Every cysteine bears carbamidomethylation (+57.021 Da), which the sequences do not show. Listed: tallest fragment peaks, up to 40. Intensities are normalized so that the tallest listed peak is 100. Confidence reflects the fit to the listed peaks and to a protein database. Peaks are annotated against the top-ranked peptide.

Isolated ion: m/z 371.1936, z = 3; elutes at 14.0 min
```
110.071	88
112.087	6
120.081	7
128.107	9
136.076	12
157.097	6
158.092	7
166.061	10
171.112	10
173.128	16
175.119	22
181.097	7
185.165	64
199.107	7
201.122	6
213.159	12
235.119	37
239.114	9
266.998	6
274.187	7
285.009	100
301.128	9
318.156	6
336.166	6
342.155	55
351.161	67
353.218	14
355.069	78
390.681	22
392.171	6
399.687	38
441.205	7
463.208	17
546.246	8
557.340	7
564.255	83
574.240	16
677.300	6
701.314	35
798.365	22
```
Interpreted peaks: immonium H 110.07, immonium R-NH3 112.09, y1-NH3 158.09, int. TP-CO 171.11, int. VT-CO 173.13, y1 175.12, int. TP-H2O 181.10, a2 185.17, int. TP 199.11, int. VT 201.12, b2 213.16, int. PH 235.12, int. HT 239.11, int. TPH-H2O 318.16, int. TPH 336.17, y5-H2O^2 342.16, y5^2 351.16, y6-H2O^2 390.68, y6^2 399.69, y7-H2O^2 441.21, y3 463.21, y4-H2O 546.25, y4 564.26, y5 701.31, y6 798.37
Best match: LVTPHTQCR
Match confidence: almost certain
Theoretical neutral mass: 1110.5604 Da | Precursor mass error: -1.3 ppm | Share of listed intensity explained: 69% | Cleavages seen: 6 of 8 | Organism: Homo sapiens | Neutral mass: 1110.559 Da | Residues whose order the peaks leave open: L1-V2, Q7-C8

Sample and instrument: Material from Homo sapiens was analysed. Conditions of this sample: run type: fraction series; strain: MHCC97H; material: cells; health: hepatocellular carcinoma; method: Q Exactive, data-dependent LC-MS/MS. The technique used to fragment the peptides was HCD.